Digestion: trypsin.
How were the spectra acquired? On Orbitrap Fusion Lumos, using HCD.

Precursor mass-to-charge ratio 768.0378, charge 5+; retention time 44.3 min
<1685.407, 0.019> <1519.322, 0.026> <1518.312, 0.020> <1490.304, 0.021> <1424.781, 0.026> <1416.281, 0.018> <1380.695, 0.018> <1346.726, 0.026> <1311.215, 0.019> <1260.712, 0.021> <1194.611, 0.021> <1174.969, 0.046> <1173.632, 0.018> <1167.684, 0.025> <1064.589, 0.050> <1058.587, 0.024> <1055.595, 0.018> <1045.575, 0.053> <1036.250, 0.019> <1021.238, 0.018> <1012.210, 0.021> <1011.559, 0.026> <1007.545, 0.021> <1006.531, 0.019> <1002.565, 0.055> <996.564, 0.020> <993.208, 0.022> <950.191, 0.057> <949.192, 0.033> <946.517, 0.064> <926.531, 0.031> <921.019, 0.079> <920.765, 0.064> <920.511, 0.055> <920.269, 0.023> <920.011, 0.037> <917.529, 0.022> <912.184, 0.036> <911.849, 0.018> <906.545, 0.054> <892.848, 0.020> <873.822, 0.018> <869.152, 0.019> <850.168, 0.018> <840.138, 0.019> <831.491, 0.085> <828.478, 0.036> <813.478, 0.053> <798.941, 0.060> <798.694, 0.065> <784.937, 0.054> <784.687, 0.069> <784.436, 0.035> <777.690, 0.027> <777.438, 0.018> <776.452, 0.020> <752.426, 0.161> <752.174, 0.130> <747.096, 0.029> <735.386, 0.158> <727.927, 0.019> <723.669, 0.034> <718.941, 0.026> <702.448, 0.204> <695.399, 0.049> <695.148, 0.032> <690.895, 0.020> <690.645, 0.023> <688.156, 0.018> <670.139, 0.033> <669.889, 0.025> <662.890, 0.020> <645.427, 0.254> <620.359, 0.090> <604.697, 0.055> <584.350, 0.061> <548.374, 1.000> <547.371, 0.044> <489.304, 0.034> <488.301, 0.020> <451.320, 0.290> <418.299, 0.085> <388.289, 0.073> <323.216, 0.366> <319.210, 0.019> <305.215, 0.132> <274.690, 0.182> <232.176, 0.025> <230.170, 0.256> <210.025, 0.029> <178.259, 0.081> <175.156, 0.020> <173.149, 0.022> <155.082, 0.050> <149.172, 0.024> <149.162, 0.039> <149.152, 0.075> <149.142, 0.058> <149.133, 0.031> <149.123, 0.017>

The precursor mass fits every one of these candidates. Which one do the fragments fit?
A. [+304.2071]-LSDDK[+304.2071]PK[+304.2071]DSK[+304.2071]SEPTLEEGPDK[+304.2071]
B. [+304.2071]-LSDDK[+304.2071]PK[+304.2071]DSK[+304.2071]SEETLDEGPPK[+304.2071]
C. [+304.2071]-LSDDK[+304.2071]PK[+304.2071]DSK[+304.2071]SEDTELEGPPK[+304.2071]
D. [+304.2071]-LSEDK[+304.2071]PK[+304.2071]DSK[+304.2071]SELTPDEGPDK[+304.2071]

B: [+304.2071]-LSDDK[+304.2071]PK[+304.2071]DSK[+304.2071]SEETLDEGPPK[+304.2071]. Matching the b and y ions to the spectrum gives 10 for A, 20 for B, 17 for C and 4 for D.

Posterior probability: 99%
Ions assigned:
- 155.082: int. GP
- 274.690: y2++
- 305.215: intact tag
- 323.216: y3++
- 418.299: b1
- 451.320: y1
- 548.374: y2
- 584.350: b5++
- 604.697: b8+++
- 620.359: b3
- 645.427: y3
- 702.448: y4
- 735.386: b4
- 813.478: y5-H2O
- 831.491: y5
- 892.848: b13+++
- 906.545: b8++
- 926.531: b14+++
- 946.517: y6
- 1002.565: b16+++
- 1045.575: b17+++
- 1064.589: b18+++
- 1167.684: b5